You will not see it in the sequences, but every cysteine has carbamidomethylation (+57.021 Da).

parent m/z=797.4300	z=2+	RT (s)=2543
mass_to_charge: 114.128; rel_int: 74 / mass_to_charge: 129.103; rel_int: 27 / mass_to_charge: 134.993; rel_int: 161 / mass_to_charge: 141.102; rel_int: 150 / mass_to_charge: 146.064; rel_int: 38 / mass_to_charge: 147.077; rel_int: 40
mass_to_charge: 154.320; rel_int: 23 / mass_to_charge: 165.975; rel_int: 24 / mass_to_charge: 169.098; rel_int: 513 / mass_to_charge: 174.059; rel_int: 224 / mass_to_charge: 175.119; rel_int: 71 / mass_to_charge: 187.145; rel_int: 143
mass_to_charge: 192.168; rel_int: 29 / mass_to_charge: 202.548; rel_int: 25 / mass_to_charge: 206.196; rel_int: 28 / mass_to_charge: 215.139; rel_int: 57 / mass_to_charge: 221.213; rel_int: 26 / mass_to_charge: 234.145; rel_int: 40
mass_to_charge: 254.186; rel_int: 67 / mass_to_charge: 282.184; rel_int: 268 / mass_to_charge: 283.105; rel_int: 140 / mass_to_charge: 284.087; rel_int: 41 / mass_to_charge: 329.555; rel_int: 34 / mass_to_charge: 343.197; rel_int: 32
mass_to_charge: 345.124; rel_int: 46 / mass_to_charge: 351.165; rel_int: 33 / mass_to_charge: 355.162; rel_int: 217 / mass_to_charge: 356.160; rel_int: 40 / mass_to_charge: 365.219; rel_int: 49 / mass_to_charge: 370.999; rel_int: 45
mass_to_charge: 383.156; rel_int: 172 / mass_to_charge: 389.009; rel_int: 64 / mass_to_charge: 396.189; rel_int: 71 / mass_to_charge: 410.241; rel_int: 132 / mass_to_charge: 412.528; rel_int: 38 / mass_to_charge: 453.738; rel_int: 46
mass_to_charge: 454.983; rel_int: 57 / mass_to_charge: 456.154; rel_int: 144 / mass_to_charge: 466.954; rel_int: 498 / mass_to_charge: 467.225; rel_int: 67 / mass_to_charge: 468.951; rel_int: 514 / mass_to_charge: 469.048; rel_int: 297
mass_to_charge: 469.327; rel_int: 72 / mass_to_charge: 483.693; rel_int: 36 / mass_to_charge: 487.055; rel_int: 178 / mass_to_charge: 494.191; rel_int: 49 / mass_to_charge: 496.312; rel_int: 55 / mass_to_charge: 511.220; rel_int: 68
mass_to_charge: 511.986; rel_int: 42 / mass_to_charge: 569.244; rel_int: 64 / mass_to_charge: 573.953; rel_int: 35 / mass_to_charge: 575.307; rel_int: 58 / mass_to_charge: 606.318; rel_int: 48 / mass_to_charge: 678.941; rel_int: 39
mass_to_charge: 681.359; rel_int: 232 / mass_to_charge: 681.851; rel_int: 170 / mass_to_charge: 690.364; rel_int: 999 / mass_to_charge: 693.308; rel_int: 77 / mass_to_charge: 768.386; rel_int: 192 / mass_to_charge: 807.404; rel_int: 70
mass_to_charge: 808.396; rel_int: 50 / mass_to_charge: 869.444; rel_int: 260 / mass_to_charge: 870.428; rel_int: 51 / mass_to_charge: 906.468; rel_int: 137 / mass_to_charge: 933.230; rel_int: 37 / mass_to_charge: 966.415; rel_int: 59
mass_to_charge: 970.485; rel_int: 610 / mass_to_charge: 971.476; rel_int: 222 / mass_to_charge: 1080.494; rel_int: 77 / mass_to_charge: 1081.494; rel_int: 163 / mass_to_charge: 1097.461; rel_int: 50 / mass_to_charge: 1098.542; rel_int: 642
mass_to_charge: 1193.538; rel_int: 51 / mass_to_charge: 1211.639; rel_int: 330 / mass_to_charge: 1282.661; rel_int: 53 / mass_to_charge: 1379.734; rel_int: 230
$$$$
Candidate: LTPAIQTTSTLYER
Assignment confidence: confident, 99%
PTMs: none
Calculated mass: 1592.8410 Da
Precursor error: +2.8 ppm
Intensity explained: 51%
From protein: Transmembrane protein 214 (TMEM214, Q6NUQ4)
Location: 49-62
Order not shown by the fragments: L1-T2, T10-L11, Y12-E13
Annotation: 175.12 [y1] | 467.23 [y3] | 681.36 [y5] | 768.39 [y6] | 869.44 [y7] | 970.49 [y8] | 1098.54 [y9] | 1211.64 [y10] | 606.32 [y10^2] | 1282.66 [y11] | 1379.73 [y12] | 690.36 [y12^2] | 215.14 [b2] | 496.31 [b5] | 681.85 [y12-NH3^2] | 365.22 [b4-H2O] | 187.15 [a2] | 141.10 [int(PA-CO)] | 169.10 [int(PA)] | 282.18 [int(PAI)] | 343.20 [int(IQT)] | 410.24 [int(PAIQ)]

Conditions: The sample under study is from Homo sapiens. For these spectra the fragmentation method was HCD.